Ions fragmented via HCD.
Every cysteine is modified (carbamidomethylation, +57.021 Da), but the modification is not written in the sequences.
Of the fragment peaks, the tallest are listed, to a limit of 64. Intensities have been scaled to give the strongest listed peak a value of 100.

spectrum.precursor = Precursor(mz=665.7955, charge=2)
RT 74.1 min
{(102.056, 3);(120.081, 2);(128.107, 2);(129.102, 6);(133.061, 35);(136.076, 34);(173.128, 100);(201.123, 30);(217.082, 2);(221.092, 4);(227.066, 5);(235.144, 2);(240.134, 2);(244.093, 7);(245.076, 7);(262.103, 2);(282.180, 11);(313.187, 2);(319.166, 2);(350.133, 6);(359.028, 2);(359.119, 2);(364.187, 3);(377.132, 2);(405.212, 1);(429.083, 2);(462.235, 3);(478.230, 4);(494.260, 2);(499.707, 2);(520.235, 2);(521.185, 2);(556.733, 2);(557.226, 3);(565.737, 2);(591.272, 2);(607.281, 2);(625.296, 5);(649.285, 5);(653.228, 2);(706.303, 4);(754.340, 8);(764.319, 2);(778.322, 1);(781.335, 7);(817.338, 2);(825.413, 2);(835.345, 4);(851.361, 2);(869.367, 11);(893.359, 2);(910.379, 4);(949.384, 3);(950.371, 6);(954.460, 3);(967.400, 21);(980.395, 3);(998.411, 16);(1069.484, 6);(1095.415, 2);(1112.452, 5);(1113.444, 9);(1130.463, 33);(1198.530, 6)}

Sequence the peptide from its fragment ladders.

From precursor m/z 665.7955 and charge 2+, the neutral mass comes to 1329.576 Da.

Start at 19.018 (water plus a proton) and follow the y series from the C-terminus:
y1 133.061: +114.043 = N
y2 262.103: +129.042 = E
y3 377.132: +115.029 = D
y 781.335: +404.203 = residues left unassigned
y 910.379: +129.044 = E
y 967.400: +57.021 = G
y 1130.463: +163.063 = Y
Intact peptide (MH+) less the final y ion: 200.12 = possibly L/I + S, or T + V

The b ladder begins at 1.007 (a proton) and is read from the N-terminus:
b2 201.123: +200.116 = possibly L/I + S, or T + V
b3 364.187: +163.064 = Y
b 825.413: +461.226 = residues left unassigned
b 954.460: +129.047 = E
b 1069.484: +115.024 = D
b 1198.530: +129.046 = E
End of the b ladder to MH+ - H2O: 114.04 = N

Given the precursor mass, the b ion at 825.413 and the y ion at 781.335 break bonds that are 275.16 apart: possibly F + K

Sequence with mass gaps: [200.116]YGE[275.16]EDEN.

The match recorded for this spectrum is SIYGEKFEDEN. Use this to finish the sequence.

- SI: calculated 200.116, observed 200.116
- KF: calculated 275.163, observed 275.16
The whole peptide comes to 1329.572 Da, against 1329.576 measured.

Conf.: 0.99
Fragment annotation:
102.056	imm(E)
120.081	imm(F)
133.061	y1+
136.076	imm(Y)
173.128	a2+
201.123	b2+
221.092	YG internal
244.093	y2-H2O+
245.076	y2-NH3+
262.103	y2+
350.133	YGE internal
359.119	y3-H2O+
364.187	b3+
377.132	y3+
405.212	EKF internal
462.235	GEKF internal
478.230	YGEK internal
521.185	FEDE internal
556.733	y9-H2O++
557.226	y9-NH3++
565.737	y9++
781.335	y6+
825.413	b7+
893.359	y7-NH3+
910.379	y7+
949.384	y8-H2O+
950.371	y8-NH3+
954.460	b8+
967.400	y8+
1069.484	b9+
1112.452	y9-H2O+
1113.444	y9-NH3+
1130.463	y9+
1198.530	b10+